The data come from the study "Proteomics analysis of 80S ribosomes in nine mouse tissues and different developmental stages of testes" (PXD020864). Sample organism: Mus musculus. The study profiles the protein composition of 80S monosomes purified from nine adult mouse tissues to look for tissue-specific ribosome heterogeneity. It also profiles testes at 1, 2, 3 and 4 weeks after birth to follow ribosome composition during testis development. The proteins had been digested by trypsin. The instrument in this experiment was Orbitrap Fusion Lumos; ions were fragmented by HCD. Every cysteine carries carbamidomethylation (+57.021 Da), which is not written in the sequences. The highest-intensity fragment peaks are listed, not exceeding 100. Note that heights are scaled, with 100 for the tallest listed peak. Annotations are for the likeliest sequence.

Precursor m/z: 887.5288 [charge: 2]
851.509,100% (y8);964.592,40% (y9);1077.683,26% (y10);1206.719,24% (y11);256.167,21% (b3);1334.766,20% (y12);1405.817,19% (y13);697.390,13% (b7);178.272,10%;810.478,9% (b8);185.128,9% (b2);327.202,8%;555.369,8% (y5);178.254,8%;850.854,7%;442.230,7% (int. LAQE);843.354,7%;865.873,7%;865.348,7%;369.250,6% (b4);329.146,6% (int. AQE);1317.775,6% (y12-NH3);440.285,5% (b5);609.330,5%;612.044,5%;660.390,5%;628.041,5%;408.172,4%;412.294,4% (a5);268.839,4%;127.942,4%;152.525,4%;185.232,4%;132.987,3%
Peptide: ALALAQEILPQAPIAVR
Assignment confidence: near certain
Mods: none
Elemental formula: C81H140N22O22
Monoisotopic mass: 1773.0513 Da
Error: -4.6 ppm
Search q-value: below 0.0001
Order not fixed by the main ion series: A1-L2, P10-A12, P13-R17